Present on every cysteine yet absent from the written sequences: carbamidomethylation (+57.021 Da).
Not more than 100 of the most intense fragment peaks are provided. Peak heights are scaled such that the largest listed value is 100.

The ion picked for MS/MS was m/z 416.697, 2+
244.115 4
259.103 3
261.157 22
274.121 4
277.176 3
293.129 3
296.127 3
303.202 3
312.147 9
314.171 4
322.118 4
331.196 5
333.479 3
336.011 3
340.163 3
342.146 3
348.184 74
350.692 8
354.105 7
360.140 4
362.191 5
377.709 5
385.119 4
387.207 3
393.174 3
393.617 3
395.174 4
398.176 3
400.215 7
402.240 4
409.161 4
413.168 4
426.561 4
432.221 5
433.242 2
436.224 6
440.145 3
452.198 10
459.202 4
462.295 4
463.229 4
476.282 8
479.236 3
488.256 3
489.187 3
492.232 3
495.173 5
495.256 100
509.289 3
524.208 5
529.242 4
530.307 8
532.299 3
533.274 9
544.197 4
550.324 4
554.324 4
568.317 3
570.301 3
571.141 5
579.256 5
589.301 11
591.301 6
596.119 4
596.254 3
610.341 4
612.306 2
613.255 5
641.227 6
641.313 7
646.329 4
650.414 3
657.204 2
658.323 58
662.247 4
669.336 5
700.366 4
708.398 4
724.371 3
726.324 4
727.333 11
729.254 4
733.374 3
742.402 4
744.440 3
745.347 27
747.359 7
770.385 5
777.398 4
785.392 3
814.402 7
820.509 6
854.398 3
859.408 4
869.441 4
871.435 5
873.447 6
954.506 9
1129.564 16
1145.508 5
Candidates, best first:
1. SSYFSGGK, almost certain
PTMs: none | Calculated mass: 831.3763 Da | Share of listed intensity explained: 40% | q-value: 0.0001 | Protein match: SusC-like TonB-dependent receptor (Fjoh_4671, A5FAV4) | Precursor neutral mass: 831.379 Da | Order taken from the database: G6-K8
What each peak is: {"261.157": "y3 +GGK", "348.184": "y4 +S", "495.256": "y5 +F", "658.323": "y6 +Y", "745.347": "y7 +S", "727.333": "y7-H2O"}

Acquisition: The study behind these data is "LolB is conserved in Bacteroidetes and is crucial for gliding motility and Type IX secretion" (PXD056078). The sample was prepared from Flavobacterium johnsoniae. Proteolysis: trypsin. Instrument used: timsTOF Pro.